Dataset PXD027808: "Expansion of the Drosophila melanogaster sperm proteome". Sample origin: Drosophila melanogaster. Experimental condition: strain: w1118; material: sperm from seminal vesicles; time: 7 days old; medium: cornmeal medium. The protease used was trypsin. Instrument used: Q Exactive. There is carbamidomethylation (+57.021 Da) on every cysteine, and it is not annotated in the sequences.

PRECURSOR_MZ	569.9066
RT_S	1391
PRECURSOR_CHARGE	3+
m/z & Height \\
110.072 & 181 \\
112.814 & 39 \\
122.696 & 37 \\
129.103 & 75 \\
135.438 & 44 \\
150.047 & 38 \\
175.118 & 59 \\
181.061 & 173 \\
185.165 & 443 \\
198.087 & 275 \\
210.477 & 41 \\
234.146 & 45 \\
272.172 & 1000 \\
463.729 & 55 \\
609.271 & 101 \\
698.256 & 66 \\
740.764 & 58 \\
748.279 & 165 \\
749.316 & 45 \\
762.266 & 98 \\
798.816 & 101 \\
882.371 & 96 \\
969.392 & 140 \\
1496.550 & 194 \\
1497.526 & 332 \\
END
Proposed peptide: IVNDCHSASDSCQSK (fairly confident)
Mods: only the fixed ones
Explained intensity: 32%
Bond coverage: 5 of 14
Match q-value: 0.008
Matched peaks: y(2) = 234.146, y(5) = 609.271, y(8) = 882.371, y(9) = 969.392, y(13)²⁺ = 748.279, y(1)-H2O = 129.103, a(2) = 185.165, immonium H = 110.072